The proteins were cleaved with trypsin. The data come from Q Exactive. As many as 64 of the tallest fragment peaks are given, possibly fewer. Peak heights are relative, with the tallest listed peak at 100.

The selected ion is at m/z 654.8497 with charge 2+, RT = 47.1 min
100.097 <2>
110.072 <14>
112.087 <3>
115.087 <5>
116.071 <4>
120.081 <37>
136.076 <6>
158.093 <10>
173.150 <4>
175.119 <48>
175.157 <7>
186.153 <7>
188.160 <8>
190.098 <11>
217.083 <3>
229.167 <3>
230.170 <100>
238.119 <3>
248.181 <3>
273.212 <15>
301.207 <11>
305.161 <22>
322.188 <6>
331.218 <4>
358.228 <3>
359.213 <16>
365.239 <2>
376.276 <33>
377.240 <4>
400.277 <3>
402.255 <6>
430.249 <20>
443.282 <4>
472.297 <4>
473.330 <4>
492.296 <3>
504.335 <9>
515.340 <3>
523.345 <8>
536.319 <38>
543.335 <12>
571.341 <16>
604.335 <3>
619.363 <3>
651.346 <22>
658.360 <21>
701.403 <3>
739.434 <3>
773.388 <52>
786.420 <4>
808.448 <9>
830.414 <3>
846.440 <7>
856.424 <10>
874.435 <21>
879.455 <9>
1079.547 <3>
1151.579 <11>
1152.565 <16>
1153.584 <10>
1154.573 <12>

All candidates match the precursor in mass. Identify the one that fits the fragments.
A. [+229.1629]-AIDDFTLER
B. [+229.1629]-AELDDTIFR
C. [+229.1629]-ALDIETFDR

Candidate B, [+229.1629]-AELDDTIFR. Matched b and y ions by option: 2 for A, 11 for B and 2 for C.

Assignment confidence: almost certain, 99%
Ions assigned:
- 175.12: y1
- 322.19: y2
- 536.32: y4
- 651.35: y5
- 879.46: y7
- 301.21: b1
- 430.25: b2
- 543.34: b3
- 658.36: b4
- 773.39: b5
- 874.44: b6
- 158.09: y1-NH3
- 305.16: y2-NH3
- 856.42: b6-H2O
- 273.21: a1
- 402.26: a2
- 515.34: a3
- 846.44: a6
- 217.08: internal DT
- 112.09: R-NH3 immonium
- 120.08: F immonium
- 230.17: tag ion